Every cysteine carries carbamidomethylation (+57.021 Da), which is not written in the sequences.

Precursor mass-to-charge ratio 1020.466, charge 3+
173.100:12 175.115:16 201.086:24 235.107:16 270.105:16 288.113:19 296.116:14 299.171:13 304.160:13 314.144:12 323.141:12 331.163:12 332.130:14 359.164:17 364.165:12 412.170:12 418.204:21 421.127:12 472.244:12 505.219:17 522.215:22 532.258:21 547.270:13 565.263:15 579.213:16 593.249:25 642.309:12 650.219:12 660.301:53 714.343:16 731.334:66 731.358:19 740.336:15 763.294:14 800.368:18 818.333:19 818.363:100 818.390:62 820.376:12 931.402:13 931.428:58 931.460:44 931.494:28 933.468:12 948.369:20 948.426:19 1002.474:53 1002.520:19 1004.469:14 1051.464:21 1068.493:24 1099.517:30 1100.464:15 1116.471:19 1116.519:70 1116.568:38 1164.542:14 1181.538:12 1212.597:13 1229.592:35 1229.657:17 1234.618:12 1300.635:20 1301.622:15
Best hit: AESAYAFNTLIASCMEALNALSAQNNER 99%
Modifications: only the fixed ones
Elemental formula: C128H203N37O46S2
Bond coverage: 18 of 27
Protein: Leucine--tRNA ligase (leuS, A0A6F8EKW7)
Position in protein: 672-699
Species: Helicobacter pylori
Measured neutral mass: 3058.376 Da
Fragment annotation:
m/z 175.115: y1
m/z 201.086: b2
m/z 235.107: int AY
m/z 270.105: b3-H2O
m/z 288.113: b3
m/z 299.171: int ALN
m/z 304.160: y2
m/z 314.144: int AQN
m/z 418.204: y3
m/z 522.215: b5
m/z 532.258: y4
m/z 593.249: b6
m/z 642.309: y12-NH3^2
m/z 660.301: y5
m/z 731.334: y6
m/z 740.336: b7
m/z 800.368: y7-H2O
m/z 818.363: y7
m/z 931.402: y17-NH3^2
m/z 931.460: y8
m/z 1002.474: y9
m/z 1051.464: b10-NH3
m/z 1068.493: b10
m/z 1099.517: y10-NH3
m/z 1116.519: y10
m/z 1164.542: b11-NH3
m/z 1212.597: y11-NH3
m/z 1229.592: y11
m/z 1234.618: b12-H2O
m/z 1300.635: y12

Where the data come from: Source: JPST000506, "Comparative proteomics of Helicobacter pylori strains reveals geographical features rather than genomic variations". The sample: organism: Helicobacter pylori. Digestion protease: trypsin.